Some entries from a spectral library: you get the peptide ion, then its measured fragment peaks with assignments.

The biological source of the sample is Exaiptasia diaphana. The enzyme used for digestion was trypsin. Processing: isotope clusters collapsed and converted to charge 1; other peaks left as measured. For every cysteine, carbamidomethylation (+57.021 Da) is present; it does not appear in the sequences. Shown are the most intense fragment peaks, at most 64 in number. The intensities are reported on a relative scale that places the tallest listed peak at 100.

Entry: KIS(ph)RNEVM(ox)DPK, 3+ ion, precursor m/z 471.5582
129.102 : 17 y1-H2O
130.086 : 2 y1-NH3
136.062 : 12
147.113 : 9 y1
152.057 : 10
178.286 : 3
203.102 : 3
226.155 : 10 y2-H2O
242.187 : 2 b2
244.166 : 72 y2
263.069 : 2 int. M(ox)D
527.261 : 4
656.100 : 2
710.394 : 4 b6-H3PO4
781.469 : 6
792.436 : 2
809.462 : 8 b7-H3PO4
830.345 : 5
879.428 : 2
892.497 : 2
941.499 : 6
943.429 : 8
956.498 : 6 b8-H3PO4
990.503 : 12
999.539 : 3
1007.526 : 43
1054.499 : 23
1071.524 : 100 b9-H3PO4
1105.502 : 2 b9-CH4SO
1152.474 : 2 b9-NH3
1169.498 : 9 b9
1186.591 : 7 y10-H3PO4
1297.656 : 4
1314.684 : 8
Chance of being right: 99%

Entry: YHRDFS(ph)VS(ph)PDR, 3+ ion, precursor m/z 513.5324
112.051 : 28
120.081 : 6 Imm-F
126.031 : 11
129.102 : 2
136.062 : 23
136.076 : 16 Imm-Y
150.031 : 3
168.065 : 3
175.119 : 11 y1
187.107 : 6
192.076 : 5
216.088 : 17
252.064 : 8
267.149 : 4
275.078 : 5
286.633 : 4 b4^2
293.091 : 4
301.130 : 5 b2
345.449 : 3
360.165 : 7 b5^2
387.198 : 22 y3
394.679 : 4 b6-H3PO4^2
395.179 : 6
422.185 : 3
422.690 : 4
430.215 : 7
454.555 : 5
456.218 : 6 y4-H3PO4
459.178 : 8 y10^3
464.278 : 5
464.791 : 5
475.202 : 7
492.068 : 6
527.715 : 5 b8-H3PO4^2
555.289 : 4 y5-H3PO4
570.743 : 8 y9-H3PO4^2
584.765 : 4
591.301 : 6
617.275 : 4
619.743 : 4
624.308 : 5
664.333 : 5
887.415 : 8 b7-H3PO4
926.406 : 30
956.439 : 17
1042.507 : 16
1179.569 : 55
1277.542 : 33 y10-H3PO4
1325.610 : 12
1342.628 : 100
1440.606 : 99
1474.730 : 32
1538.584 : 14 p
Chance of being right: 99%

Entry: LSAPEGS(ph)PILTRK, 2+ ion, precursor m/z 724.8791
110.072 : 7
115.087 : 2
120.081 : 2
126.032 : 3
126.055 : 9
129.066 : 2
129.103 : 12 y1-H2O
136.062 : 4
136.076 : 4
138.055 : 9
141.102 : 3 int. AP-CO
144.066 : 2
147.113 : 2 y1
155.082 : 2
159.077 : 2 int. SA
168.066 : 2
169.097 : 3 int. AP
171.077 : 3
173.129 : 3 a2
175.119 : 3
181.061 : 2
183.113 : 21 b2-H2O
186.076 : 1
199.108 : 10 int. PE-CO
201.124 : 6 b2
201.219 : 1
204.087 : 3
217.082 : 2
226.155 : 2
227.103 : 11 int. PE
231.099 : 2
245.077 : 5
248.161 : 2
252.064 : 2
254.150 : 6 b3-H2O
284.125 : 7 int. PEG
293.088 : 1
303.214 : 4 y2
353.146 : 17
404.261 : 6 y3
418.263 : 1
427.266 : 3 y8-H3PO4^2
459.231 : 6
492.288 : 2
496.778 : 1
517.348 : 8 y4
522.301 : 1
599.388 : 2
671.389 : 1
687.231 : 1
709.473 : 1 y6-H2O
727.483 : 43 y6
796.503 : 5 y7-H3PO4
853.526 : 27 y8-H3PO4
872.385 : 2
951.514 : 4
951.524 : 7
964.554 : 2
982.569 : 23 y9-H3PO4
1061.609 : 12
1079.622 : 100 y10-H3PO4
1150.651 : 1
1150.660 : 12 y11-H3PO4
1177.601 : 21 y10
Chance of being right: 99%